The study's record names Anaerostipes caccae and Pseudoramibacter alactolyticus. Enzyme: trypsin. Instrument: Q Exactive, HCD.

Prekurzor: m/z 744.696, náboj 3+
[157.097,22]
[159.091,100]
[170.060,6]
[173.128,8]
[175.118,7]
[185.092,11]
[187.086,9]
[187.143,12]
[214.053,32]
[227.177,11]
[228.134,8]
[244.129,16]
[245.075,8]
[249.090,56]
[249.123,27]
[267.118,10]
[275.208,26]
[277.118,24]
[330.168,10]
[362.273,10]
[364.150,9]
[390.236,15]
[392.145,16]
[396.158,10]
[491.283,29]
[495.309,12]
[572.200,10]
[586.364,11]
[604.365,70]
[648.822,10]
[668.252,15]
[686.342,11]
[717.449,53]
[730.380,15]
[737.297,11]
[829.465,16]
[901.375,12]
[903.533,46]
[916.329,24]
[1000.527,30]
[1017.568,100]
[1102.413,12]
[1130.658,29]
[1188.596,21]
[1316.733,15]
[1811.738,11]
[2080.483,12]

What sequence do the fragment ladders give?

Neutral precursor mass: 2231.066 Da, from m/z 744.696 at charge 3+.

The y-ion series, read from the C-terminus, with a start of 19.018 (water plus a proton):
y2 275.208: +256.190 = possibly K + K
y3 390.236: +115.028 = D
y4 491.283: +101.047 = T
y5 604.365: +113.082 = L/I
y6 717.449: +113.084 = L/I
y7 903.533: +186.084 = W
y8 1017.568: +114.035 = N
y9 1130.658: +113.090 = L/I
y10 1316.733: +186.075 = W
From the last y ion to the intact peptide (MH+): 915.34 = an unread stretch

Start at 1.007 (a proton) and follow the b series from the N-terminus:
b2 249.090: +248.083 = a gap that may be M(+15.99) + T (this step gives no order)
b3 396.158: +147.068 = F
b(n) 916.329: +520.171 = an unread stretch
b(n) 1102.413: +186.084 = W

From these steps alone: [248.083 Da]F[520.171 Da]WLNWLLTD[256.190 Da]. Each L may be isoleucine.

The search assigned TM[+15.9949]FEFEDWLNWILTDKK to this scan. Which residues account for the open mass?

The gap of 248.083 is TM[+15.9949], calculated 248.083.
The gap of 520.171 is EFED, calculated 520.181.
The gap of 256.190 is KK, calculated 256.190.
Calculated mass 2231.061 Da; observed 2231.066 Da.

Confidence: near certain
Assigned peaks: 275.208 y2 | 390.236 y3 | 491.283 y4 | 604.365 y5 | 717.449 y6 | 903.533 y7 | 1017.568 y8 | 1130.658 y9 | 1316.733 y10 | 249.090 b2 | 396.158 b3 | 916.329 b7 | 1102.413 b8 | 586.364 y5-H2O | 1000.527 y8-NH3 | 185.092 b2-CH4SO | 227.177 internal-IL | 228.134 internal-LN | 244.129 internal-DK | 245.075 internal-ED | 249.123 internal-FE-CO | 277.118 internal-FE | 330.168 internal-LTD | 392.145 internal-FED | 159.091 imm(W)